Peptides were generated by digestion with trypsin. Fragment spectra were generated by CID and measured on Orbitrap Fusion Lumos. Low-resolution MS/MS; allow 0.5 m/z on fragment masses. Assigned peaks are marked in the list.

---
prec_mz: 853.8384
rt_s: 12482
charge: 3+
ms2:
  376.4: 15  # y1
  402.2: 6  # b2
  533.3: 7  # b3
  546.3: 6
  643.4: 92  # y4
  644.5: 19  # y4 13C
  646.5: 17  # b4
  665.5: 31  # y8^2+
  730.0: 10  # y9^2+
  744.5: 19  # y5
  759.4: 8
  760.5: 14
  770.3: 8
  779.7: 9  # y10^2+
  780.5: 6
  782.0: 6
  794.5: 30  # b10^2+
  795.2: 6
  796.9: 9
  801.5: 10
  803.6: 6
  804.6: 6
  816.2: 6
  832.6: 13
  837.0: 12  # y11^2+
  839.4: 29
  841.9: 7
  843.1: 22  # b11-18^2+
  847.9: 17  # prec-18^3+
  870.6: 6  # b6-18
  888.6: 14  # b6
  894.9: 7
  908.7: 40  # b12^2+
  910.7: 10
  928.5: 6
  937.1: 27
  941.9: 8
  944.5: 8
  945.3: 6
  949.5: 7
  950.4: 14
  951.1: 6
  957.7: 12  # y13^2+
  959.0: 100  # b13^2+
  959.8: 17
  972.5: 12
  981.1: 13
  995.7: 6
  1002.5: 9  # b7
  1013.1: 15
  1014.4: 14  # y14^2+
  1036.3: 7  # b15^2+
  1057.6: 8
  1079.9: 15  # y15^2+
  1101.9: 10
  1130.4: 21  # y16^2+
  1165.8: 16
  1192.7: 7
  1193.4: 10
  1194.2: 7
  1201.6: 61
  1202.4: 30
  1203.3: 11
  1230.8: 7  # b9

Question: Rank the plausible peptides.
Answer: [+229.1629]-ATMLIENVEK[+229.1629]DLTPGLK[+229.1629] [99%]

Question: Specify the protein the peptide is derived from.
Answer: Long-chain-fatty-acid--CoA ligase 5 (Acsl5, O88813), residues 191 to 207.